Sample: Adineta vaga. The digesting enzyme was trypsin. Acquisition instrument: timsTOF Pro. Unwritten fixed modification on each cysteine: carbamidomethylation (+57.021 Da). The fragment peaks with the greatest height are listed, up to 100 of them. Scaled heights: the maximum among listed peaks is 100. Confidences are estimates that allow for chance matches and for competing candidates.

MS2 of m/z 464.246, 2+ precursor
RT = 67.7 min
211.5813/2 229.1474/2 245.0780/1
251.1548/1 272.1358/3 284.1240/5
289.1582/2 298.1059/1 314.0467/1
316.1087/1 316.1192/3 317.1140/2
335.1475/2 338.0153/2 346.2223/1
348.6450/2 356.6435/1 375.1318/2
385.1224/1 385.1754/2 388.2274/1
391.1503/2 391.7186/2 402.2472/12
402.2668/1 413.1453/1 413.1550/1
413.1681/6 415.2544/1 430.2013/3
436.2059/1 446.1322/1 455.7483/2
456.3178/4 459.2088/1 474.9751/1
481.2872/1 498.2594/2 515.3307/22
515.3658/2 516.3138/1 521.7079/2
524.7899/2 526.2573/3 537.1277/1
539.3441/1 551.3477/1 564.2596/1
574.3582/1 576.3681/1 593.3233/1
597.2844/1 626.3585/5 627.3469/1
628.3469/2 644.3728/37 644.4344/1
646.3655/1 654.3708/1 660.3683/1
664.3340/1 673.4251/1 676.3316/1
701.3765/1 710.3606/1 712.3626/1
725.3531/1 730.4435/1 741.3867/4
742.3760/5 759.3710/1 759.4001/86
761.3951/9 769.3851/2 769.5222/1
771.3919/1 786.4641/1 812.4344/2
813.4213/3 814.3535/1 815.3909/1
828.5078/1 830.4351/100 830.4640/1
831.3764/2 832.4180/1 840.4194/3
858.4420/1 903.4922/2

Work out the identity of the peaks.
  289.16 y2 +NR
  402.25 y3 +I
  515.33 y4 +I
  644.37 y5 +E
  759.40 y6 +D
  830.44 y7 +A
  284.12 b3 +PAD
  413.17 b4 +E
  526.26 b5 +I
  272.14 y2-NH3
  626.36 y5-H2O
  627.35 y5-NH3
  741.39 y6-H2O
  742.38 y6-NH3
  812.43 y7-H2O
  813.42 y7-NH3
  385.18 a4
  498.26 a5
  245.08 internal DE

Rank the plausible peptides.
PADEIINR - almost certain

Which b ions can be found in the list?
b3, b4 and b5.

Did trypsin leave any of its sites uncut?
No, none.

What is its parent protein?
GTP:AMP phosphotransferase, mitochondrial (EDS130_LOCUS7006, A0A813VKK6, Adineta ricciae), residues 116 to 123; the same sequence is also encoded elsewhere (other genes: 3).